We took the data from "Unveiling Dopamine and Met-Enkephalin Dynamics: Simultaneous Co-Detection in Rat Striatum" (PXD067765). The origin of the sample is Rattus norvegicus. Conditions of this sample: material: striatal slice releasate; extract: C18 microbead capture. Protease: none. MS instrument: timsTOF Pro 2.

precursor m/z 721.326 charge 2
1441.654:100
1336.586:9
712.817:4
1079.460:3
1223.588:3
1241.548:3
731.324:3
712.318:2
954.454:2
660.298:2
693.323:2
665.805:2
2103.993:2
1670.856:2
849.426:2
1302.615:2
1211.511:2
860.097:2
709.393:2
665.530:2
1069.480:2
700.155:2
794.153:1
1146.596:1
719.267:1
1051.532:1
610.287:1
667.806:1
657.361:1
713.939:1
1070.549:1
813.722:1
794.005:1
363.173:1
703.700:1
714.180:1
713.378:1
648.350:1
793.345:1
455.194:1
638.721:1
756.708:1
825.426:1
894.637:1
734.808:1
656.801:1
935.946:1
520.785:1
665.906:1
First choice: [Acetyl]-ASATDSRYGQKES
Reliability: 99%
Modified residues: acetylation on the N-terminus
Chemical formula: C58H92N18O25
Calculated monoisotopic mass: 1440.6481 Da
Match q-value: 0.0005
Source protein: Ras-related protein Rab-3A (Rab3a, P63012)
Observed mass: 1440.637 Da
Order taken from the database: A1-S2, A3-T4, S6-R7, Y8-Q10, K11-E12
Fragment matches: 363.173 (y3), 660.298 (b12-NH3^2), 693.323 (y6-H2O), 712.318 (p-H2O^2), 712.817 (p-NH3^2), 731.324 (b7), 849.426 (y7-H2O), 954.454 (y8), 1069.480 (y9), 1079.460 (b10), 1241.548 (y11), 1336.586 (b12), 1441.654 (p)